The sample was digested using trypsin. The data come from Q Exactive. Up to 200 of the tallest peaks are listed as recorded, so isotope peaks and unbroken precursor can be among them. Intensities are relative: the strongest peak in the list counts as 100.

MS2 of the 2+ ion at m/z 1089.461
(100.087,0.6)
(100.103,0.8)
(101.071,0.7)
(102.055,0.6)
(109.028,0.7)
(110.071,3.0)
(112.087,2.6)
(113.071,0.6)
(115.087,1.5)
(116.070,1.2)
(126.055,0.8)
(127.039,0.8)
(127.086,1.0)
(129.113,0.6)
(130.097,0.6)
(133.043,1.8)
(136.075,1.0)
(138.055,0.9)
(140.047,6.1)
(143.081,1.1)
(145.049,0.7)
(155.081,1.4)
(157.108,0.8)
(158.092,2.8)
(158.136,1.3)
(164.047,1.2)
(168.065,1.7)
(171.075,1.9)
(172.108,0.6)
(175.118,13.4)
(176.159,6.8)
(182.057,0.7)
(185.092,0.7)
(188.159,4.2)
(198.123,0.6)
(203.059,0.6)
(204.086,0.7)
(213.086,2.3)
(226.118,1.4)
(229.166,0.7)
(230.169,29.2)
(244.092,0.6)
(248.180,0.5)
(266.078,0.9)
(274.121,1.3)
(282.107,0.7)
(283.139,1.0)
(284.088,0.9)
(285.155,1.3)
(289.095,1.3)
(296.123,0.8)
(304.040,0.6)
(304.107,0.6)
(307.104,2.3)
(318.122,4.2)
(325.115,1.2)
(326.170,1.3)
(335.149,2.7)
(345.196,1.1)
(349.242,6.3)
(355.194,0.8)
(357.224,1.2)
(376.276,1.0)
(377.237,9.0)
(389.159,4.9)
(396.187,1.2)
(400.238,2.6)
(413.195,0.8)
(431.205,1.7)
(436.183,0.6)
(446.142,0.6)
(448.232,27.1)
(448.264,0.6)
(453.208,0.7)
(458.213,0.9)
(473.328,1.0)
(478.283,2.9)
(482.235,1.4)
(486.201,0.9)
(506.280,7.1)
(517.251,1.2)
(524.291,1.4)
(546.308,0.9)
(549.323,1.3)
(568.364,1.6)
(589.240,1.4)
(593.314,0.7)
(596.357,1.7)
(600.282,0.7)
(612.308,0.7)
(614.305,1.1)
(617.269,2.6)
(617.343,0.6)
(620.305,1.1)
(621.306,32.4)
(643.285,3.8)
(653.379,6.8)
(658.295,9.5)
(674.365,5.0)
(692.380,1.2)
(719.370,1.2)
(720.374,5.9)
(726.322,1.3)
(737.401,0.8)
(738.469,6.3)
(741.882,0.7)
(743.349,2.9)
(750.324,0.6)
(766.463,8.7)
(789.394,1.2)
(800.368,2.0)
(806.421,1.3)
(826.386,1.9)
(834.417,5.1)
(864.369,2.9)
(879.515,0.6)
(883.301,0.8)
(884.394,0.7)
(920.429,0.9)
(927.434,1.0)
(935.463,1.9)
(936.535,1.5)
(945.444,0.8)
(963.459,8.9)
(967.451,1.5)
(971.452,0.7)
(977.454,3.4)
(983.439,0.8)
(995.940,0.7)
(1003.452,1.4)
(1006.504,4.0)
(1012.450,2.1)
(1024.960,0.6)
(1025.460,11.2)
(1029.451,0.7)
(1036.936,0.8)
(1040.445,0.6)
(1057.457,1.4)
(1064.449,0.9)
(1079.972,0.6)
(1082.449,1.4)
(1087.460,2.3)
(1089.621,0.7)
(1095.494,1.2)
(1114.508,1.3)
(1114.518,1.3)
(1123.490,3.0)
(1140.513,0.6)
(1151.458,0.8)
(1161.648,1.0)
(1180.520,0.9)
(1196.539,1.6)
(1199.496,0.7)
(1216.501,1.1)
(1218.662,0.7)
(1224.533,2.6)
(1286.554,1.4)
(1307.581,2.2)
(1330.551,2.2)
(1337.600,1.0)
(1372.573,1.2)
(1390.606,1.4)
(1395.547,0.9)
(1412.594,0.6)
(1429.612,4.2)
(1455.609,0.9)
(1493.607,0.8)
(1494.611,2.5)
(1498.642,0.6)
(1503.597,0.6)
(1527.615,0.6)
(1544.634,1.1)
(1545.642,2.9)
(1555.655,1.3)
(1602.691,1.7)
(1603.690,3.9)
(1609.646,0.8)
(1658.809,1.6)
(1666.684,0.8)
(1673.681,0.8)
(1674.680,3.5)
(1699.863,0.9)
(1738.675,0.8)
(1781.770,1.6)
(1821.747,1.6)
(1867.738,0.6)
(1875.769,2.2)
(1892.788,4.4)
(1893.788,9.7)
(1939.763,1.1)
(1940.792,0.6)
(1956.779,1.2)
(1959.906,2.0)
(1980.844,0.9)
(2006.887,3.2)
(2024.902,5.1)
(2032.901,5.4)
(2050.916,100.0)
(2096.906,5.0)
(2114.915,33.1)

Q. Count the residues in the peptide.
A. The peptide has 15 residues.

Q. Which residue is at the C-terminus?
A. Arginine, i.e. R.

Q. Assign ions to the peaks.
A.
| m/z | ion |
|---|---|
| 175.118 | y1 |
| 335.149 | y2 |
| 448.232 | y3 |
| 377.237 | b1 |
| 506.280 | b2 |
| 621.306 | b3 |
| 720.374 | b4 |
| 834.417 | b5 |
| 963.459 | b6 |
| 1123.490 | b7 |
| 1224.533 | b8 |
| 157.108 | y1-H2O |
| 158.092 | y1-NH3 |
| 318.122 | y2-NH3 |
| 431.205 | y3-NH3 |
| 643.285 | y5-NH3 |
| 743.349 | y6-CH4SO |
| 1151.458 | y9-CH4SO |
| 1493.607 | y12-CH4SO |
| 945.444 | b6-H2O |
| 1307.581 | b9-CH4SO |
| 1666.684 | b12-CH4SO |
| 349.242 | a1 |
| 478.283 | a2 |
| 593.314 | a3 |
| 692.380 | a4 |
| 806.421 | a5 |
| 935.463 | a6 |
| 1095.494 | a7 |
| 1196.539 | a8 |
| 1057.457 | parent-CH4SO^2 |
| 326.170 | internal-PDL |
| 486.201 | internal-PDLC(cam) |
| 102.055 | E immonium |
| 112.087 | R-NH3 immonium |
| 129.113 | R immonium |
| 133.043 | C(cam) immonium |
| 230.169 | intact tag |

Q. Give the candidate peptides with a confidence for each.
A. (tmt)-FEDVNEC(cam)TM(ox)M(ox)PDLC(cam)R
Reliability: very high

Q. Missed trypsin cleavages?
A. Zero missed sites.

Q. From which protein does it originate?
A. Uncharacterized protein (NEMVEDRAFT_v1g212, A7SBZ1), residues 362 to 376.

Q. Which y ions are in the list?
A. y1, y2 and y3.

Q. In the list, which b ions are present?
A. b1, b2, b3, b4, b5, b6, b7 and b8.